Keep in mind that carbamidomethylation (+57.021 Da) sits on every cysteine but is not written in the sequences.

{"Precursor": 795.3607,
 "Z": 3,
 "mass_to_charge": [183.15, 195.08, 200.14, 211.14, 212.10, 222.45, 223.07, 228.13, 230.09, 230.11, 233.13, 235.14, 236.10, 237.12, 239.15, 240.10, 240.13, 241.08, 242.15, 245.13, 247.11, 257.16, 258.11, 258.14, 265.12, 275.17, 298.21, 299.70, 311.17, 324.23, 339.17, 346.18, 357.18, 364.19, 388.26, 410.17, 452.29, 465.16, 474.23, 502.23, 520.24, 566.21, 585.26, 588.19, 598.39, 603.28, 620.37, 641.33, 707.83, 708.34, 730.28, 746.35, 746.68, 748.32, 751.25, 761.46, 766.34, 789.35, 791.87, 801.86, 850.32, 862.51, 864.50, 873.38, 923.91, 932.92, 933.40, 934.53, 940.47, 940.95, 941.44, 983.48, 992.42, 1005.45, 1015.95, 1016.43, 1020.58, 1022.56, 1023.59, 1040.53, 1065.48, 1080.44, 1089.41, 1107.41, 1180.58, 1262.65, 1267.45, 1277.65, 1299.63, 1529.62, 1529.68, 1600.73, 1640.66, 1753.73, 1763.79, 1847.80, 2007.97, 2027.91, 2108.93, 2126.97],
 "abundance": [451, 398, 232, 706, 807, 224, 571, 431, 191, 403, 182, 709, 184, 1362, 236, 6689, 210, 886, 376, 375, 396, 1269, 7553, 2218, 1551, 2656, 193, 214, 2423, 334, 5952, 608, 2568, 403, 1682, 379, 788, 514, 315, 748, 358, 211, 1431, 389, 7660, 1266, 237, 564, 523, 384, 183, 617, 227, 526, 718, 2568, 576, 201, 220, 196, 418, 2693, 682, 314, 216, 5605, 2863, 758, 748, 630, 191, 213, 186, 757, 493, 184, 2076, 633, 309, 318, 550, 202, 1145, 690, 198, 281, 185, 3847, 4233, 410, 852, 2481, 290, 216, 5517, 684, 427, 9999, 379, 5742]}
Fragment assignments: 183.15: internal PL-CO, 200.14: internal QV-CO, 211.14: internal PL, 228.13: internal QV, 230.11: a2, 237.12: internal YT-CO, 240.10: b2-H2O, 241.08: b2-NH3, 242.15: internal IQ, 247.11: internal YT-H2O, 257.16: y2-H2O, 258.11: b2, 258.14: y2-NH3, 265.12: internal YT, 275.17: y2, 299.70: y5^2, 324.23: internal PLI, 339.17: b3-H2O, 346.18: internal VYT-H2O, 357.18: b3, 364.19: internal VYT, 388.26: y3, 452.29: internal PLIQ, 502.23: b4-H2O, 520.24: b4, 598.39: y5, 603.28: b5-H2O, 707.83: y12^2, 761.46: y6, 766.34: b6-H2O, 789.35: precursor-H2O^3, 791.87: y14-H2O^2, 862.51: y7, 873.38: y15-H2O^2, 923.91: y16-H2O^2, 932.92: y16^2, 1005.45: y17-H2O^2, 1020.58: y9, 1089.41: b9-H2O, 1107.41: b9, 1277.65: y11, 1529.68: y13, 1600.73: y14, 1763.79: y15, 1847.80: y16-NH3, 2027.91: y17, 2108.93: y18-H2O, 2126.97: y18
Assignment: EQVYTYADDPCSATYPLIQK and a sodium ion in place of a proton (+21.982 Da), position not fixed by the fragments
Est. probability: 0.90
Neutral mass: 2383.060 Da

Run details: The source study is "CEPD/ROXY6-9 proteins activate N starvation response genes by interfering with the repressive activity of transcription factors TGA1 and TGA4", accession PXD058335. The sample was prepared from Arabidopsis thaliana. Recorded for this sample: strain: Col-0; material: root; treatment: biotin 150 µM, 1 h; extract: streptavidin pull-down of biotinylated proteins. The enzyme used for digestion was trypsin. Acquisition instrument: Q Exactive HF. Charge deconvolution was applied to those fragments whose charge was readable.